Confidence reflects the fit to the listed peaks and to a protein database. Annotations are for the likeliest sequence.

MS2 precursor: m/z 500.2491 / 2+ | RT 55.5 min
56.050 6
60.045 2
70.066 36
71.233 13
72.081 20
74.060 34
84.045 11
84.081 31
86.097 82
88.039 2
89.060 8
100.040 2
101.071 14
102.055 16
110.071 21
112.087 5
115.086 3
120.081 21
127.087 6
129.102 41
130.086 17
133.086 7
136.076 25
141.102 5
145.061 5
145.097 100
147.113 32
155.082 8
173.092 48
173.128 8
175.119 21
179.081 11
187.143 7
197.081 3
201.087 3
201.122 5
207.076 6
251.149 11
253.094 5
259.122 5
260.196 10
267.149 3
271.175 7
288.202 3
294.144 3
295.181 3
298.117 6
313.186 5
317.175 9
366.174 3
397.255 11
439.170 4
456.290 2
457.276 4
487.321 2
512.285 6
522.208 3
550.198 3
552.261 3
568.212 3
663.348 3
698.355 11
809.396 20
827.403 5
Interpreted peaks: 147.113 = y1 +K, 260.196 = y2 +L, 397.255 = y3 +H, 512.285 = y4 +D, 698.355 = y5 +W, 827.403 = y6 +E, 173.092 = b2 +TA, 129.102 = y1-H2O, 130.086 = y1-NH3, 809.396 = y6-H2O, 155.082 = b2-H2O, 74.060 = a1, 145.097 = a2, 201.087 = int AE, 251.149 = int HL, 253.094 = int DH, 366.174 = int DHL, 439.170 = int WDH, 568.212 = int EWDH, 84.045 = Imm-E-H2O, 84.081 = Imm-K-NH3, 86.097 = Imm-L/I, 88.039 = Imm-D, 102.055 = Imm-E, 110.071 = Imm-H
Leading candidate: TAEWDHLK
Reliability: 99%
Modifications: none | Elemental formula: C45H66N12O14 | Precursor mass error: +1.5 ppm | Share of listed intensity explained: 64% | Bond coverage: 6 of 7 | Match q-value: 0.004 | Species: Homo sapiens | Observed mass: 998.484 Da | Cleavage: one end was not made by the enzyme

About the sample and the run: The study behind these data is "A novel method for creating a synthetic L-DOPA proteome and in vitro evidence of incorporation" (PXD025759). Sample from Homo sapiens. Recorded for this sample: strain: SH-SY5Y; material: cell lysate tryptic digest (pooled, untreated cells); treatment: tyrosinase conversion; dose: tyrosinase:peptide 2:1. The digestion used trypsin. The peptides were measured on Q Exactive.